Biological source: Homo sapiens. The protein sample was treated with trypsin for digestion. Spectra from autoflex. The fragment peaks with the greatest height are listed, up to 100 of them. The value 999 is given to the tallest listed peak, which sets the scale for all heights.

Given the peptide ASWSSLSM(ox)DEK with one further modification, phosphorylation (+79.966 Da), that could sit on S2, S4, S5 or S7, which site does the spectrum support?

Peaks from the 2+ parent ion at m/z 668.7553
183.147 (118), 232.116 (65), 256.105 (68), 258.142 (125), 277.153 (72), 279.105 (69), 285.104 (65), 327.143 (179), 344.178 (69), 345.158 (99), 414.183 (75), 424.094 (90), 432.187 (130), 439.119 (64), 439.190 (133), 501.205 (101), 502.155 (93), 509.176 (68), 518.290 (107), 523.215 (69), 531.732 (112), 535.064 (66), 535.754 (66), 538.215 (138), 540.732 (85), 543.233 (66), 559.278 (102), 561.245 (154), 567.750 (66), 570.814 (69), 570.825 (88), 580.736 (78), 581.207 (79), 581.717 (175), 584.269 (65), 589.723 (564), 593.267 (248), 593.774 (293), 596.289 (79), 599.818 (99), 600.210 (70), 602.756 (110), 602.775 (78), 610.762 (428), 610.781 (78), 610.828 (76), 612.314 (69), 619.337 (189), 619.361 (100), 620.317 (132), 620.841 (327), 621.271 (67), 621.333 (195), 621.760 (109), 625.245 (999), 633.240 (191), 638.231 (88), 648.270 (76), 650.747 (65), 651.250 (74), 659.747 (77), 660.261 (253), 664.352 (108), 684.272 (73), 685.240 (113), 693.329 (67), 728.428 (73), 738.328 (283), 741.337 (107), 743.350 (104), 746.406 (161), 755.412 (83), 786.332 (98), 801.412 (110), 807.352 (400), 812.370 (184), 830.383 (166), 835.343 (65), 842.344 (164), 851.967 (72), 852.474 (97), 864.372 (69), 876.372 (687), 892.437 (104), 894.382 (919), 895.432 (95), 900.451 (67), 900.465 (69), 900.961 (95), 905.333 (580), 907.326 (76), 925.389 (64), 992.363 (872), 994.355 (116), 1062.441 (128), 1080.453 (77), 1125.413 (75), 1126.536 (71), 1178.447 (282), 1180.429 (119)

Localization to S5 is in line with b4 at 432.187 and y7 at 905.333; localization to S4 is not. Modification at S5 explains y5 at 625.245 and y6 at 738.328; modification at S7 does not. Supporting ion data: y9^2 at 589.723, y7 at 905.333 and y8 at 992.363. Fit: S5, not S2. The location is S5: ASWSS(ph)LSM(ox)DEK.

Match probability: 0.98
Matched peaks: y4 at 538.22; y5 at 625.25; y6 at 738.33; y7 at 905.33; y8 at 992.36; y9 at 1178.45; y9^2 at 589.72; y10^2 at 633.24; b3 at 345.16; b4 at 432.19; y2-H2O at 258.14; y7-H3PO4 at 807.35; y8-H3PO4 at 894.38; y9-H3PO4 at 1080.45; y9-H3PO4^2 at 540.73; y9-NH3^2 at 581.21; b3-H2O at 327.14; b4-H2O at 414.18; b5-H3PO4 at 501.21; precursor-H2O^2 at 659.75